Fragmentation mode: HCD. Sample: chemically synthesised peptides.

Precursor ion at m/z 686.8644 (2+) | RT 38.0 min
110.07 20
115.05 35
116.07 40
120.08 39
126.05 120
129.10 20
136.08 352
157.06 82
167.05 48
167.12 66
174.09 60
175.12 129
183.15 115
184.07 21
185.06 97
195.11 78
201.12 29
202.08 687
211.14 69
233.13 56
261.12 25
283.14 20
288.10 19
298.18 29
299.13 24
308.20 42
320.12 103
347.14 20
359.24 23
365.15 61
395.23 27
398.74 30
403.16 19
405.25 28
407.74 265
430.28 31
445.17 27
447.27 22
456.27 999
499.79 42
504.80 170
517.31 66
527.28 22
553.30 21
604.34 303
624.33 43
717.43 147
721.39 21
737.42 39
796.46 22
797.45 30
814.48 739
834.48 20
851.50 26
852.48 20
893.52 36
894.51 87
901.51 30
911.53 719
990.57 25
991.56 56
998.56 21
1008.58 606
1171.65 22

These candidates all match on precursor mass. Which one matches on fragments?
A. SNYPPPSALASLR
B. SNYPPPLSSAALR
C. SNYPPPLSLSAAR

SNYPPPLSSAALR, option B.

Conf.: almost certain
What each peak is: 456.27 -> y9 2+; 814.48 -> y8; 911.53 -> y9; 202.08 -> b2; 1008.58 -> y10; 136.08 -> imm. Y; 604.34 -> y6; 407.74 -> y8 2+; 504.80 -> y10 2+; 717.43 -> y7; 175.12 -> y1; 183.15 -> int PL-CO; 185.06 -> b2-NH3; 894.51 -> y9-NH3; 195.11 -> int PP; 211.14 -> int PL; 167.12 -> int PP-CO; 517.31 -> y5; 365.15 -> b3; 174.09 -> a2; 233.13 -> int YP-CO; 991.56 -> y10-NH3; 308.20 -> int PPL; 893.52 -> y9-H2O; 430.28 -> y4; 398.74 -> y8-H2O 2+; 797.45 -> y8-NH3; 201.12 -> int LS; 298.18 -> int PLS; 405.25 -> int PPPL; 395.23 -> int PPLS; 445.17 -> b4-NH3; 261.12 -> int YP; 990.57 -> y10-H2O; 359.24 -> y3; 447.27 -> y9-H2O 2+; 796.46 -> y8-H2O; 527.28 -> int PLSSAA; 1171.65 -> y11; 184.07 -> b2-H2O; 347.14 -> b3-H2O